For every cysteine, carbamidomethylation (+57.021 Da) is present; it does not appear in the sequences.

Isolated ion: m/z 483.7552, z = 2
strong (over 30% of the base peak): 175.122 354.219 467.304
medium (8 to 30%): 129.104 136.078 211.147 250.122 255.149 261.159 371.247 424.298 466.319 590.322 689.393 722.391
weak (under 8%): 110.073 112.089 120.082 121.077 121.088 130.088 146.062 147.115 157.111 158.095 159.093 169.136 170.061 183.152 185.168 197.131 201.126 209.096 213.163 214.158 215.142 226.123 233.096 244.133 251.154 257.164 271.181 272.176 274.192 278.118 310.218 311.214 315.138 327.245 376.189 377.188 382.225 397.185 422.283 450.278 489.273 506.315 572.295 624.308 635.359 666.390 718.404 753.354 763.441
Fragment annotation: a2 at 250.122, y1-H2O at 129.104, y5 at 590.322, imm Y at 136.078, y6 at 689.393, y2 at 261.159, b2 at 278.118, y1 at 147.115, y3 at 376.189, b3 at 377.188, y1-NH3 at 130.088, y4 at 489.273, y2-NH3 at 244.133
Top candidate: NYVTLDNK
ID confidence: near certain
Modifications: none; Chemical formula: C42H67N11O15; Mass error: +14.5 ppm; Cleavages seen: 6 of 7; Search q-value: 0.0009; Observed mass: 965.496 Da

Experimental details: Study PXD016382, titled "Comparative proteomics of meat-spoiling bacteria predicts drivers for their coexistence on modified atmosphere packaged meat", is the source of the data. Sample details: material: bacterial cells; medium: meat simulation medium; time: exponential growth phase. Protease for the digest: trypsin. The measurements used Q Exactive HF-X as the mass spectrometer and HCD for fragmentation.